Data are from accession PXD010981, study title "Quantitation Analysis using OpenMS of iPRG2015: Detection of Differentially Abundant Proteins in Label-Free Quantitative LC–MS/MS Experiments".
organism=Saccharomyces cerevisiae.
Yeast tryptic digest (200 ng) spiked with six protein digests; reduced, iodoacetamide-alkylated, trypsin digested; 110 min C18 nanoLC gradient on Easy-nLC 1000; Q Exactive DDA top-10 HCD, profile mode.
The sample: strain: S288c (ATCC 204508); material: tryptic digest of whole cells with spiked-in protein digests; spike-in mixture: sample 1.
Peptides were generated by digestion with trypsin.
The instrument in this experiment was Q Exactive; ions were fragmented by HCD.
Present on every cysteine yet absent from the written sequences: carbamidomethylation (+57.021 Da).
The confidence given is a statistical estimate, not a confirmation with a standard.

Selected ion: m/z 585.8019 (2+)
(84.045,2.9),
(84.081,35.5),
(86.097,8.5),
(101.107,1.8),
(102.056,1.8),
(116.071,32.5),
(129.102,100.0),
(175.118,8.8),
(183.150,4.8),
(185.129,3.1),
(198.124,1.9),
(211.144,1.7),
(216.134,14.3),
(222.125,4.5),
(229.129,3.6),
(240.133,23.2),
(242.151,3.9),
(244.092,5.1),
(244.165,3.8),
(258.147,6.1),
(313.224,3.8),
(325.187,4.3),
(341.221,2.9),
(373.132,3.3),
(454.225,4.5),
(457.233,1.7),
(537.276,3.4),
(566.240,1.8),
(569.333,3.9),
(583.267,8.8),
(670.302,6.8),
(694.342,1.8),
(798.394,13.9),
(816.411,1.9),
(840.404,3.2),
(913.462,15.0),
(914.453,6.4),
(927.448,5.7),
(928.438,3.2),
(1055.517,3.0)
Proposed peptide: KEPLNEESKP
Confidence in the match: near certain, 99%
Modifications: none
Elemental formula: C50H83N13O19
Theoretical neutral mass: 1169.5928 Da
Precursor mass error: -3.0 ppm
Matched intensity: 48%
Bonds covered: 5 of 9
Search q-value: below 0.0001
Neutral mass: 1169.589 Da
Peak assignments:
84.045 immonium E-H2O
84.081 immonium K-NH3
86.097 immonium L/I
101.107 a1
102.056 immonium E
116.071 y1
240.133 b2-H2O
244.165 y2
258.147 b2
325.187 int(PLN)
373.132 int(NEE)
457.233 y8 2+
670.302 int(PLNEES)
694.342 b6-NH3
798.394 y7-H2O
816.411 y7
840.404 b7
913.462 y8
927.448 b8
1055.517 b9